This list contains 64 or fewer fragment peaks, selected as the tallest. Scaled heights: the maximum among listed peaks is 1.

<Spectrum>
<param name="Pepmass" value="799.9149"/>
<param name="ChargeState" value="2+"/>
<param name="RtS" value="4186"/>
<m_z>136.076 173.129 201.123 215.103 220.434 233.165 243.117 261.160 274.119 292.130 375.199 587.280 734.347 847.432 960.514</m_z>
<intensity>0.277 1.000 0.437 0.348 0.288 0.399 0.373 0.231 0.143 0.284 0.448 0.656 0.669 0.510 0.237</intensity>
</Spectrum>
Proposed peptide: SIFSGFLLFPDREA
Assignment confidence: 90%
Mods: none; Chemical formula: C76H111N17O21; Calculated mass: 1597.8140 Da; Precursor mass error: +0.8 ppm; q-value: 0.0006; Taxon: Equus caballus; Order not shown by the fragments: S1-I2, F3-F6, P10-D11, R12-A14
Fragment annotation: {"173.13": "a2", "734.35": "y6", "587.28": "y5", "847.43": "y7", "375.20": "y3", "201.12": "b2", "233.17": "int IF-CO", "292.13": "int FSG", "960.51": "y8", "261.16": "int IF", "274.12": "int FSG-H2O"}

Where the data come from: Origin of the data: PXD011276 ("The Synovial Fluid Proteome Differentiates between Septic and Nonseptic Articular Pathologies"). This one is from Equus caballus. The sample: material: synovial fluid; health: osteochondrosis; extract: ProteoMiner low-abundance protein enrichment, on-bead tryptic digest. The peptides result from digestion with trypsin. The instrument in this experiment was Q Exactive.